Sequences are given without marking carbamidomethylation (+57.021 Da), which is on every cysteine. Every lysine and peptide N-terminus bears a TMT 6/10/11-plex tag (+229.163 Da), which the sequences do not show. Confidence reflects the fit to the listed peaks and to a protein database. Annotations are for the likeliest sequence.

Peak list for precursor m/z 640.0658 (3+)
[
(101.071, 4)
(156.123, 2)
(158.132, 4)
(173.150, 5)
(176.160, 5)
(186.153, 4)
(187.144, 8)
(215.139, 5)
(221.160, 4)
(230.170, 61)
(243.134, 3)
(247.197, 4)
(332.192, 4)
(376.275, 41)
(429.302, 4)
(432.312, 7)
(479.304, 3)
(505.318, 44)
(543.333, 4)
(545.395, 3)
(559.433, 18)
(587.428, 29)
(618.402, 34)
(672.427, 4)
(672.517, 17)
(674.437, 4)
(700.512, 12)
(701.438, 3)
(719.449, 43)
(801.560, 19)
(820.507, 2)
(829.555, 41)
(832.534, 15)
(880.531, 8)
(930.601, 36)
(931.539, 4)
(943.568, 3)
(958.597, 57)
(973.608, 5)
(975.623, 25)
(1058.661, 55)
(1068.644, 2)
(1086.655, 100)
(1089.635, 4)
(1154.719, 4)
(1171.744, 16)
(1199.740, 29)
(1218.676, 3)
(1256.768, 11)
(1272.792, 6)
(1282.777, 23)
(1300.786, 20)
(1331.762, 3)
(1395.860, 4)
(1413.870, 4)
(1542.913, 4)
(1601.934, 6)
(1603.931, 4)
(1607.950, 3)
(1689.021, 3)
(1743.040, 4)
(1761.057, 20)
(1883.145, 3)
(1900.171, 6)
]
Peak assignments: y1 376.275, y2 505.318, y3 618.402, y4 719.449, y5 832.534, y7 1089.635, y8 1218.676, y9 1331.762, b1 587.428, b2 700.512, b3 829.555, b4 958.597, b5 1086.655, b6 1199.740, b7 1300.786, b8 1413.870, b9 1542.913, y4-H2O 701.438, y6-NH3 943.568, b5-H2O 1068.644, b7-H2O 1282.777, b8-H2O 1395.860, a1 559.433, a2 672.517, a3 801.560, a4 930.601, a5 1058.661, a6 1171.744, a7 1272.792, LT-CO internal 187.144, LT internal 215.139, IE internal 243.134, imm. Q 101.071, tag ion 230.170
Best hit: KIEEQLTLEK [0.99]
Modifications: only the fixed ones
Theoretical neutral mass: 1917.1755 Da
Mass error: +0.0 ppm
Bonds covered: 9 of 9
Taxon: Homo sapiens
Neutral mass: 1917.176 Da
Residues whose order the peaks leave open: none

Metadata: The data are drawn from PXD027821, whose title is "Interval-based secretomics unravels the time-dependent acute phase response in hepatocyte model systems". Source species: Homo sapiens. Peptides were generated by digestion with trypsin. MS instrument: Q Exactive.